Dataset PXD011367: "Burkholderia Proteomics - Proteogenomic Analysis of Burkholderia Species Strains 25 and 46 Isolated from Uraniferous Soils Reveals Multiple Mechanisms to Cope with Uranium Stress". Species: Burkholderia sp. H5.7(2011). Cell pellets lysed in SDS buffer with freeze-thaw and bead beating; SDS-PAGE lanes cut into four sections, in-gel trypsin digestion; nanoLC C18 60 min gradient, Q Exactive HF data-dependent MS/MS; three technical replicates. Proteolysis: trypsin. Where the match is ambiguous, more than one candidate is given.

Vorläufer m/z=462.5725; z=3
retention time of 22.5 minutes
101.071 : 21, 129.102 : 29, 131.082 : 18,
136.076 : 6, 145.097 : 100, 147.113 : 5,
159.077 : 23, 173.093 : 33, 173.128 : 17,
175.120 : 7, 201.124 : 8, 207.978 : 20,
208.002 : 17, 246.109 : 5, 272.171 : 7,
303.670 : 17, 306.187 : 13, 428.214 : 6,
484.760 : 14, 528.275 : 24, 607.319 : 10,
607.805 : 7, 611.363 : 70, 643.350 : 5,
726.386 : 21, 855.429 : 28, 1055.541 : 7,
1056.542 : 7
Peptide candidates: {"TASASLEDPNKPR": 0.99}
Mods: none; Chemical formula: C57H96N18O22; Monoisotopic mass: 1384.6947 Da; Mass error: +0.7 ppm; Bonds covered: 8 of 12; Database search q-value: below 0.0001; Order not shown by the fragments: T1-A2, S3-A4, P9-K11
Annotated peaks:
m/z 145.10: a2+
m/z 611.36: y5+
m/z 173.09: b2+
m/z 855.43: y7+
m/z 528.28: y9++
m/z 159.08: int(AS)
m/z 726.39: y6+
m/z 131.08: int(AS-CO)
m/z 173.13: int(SL-CO)
m/z 484.76: y8++
m/z 306.19: y5++
m/z 607.32: y11++
m/z 201.12: int(SL)
m/z 175.12: y1+
m/z 272.17: y2+
m/z 1056.54: y9+ 13C
m/z 1055.54: y9+
m/z 428.21: y7++
m/z 246.11: int(SAS)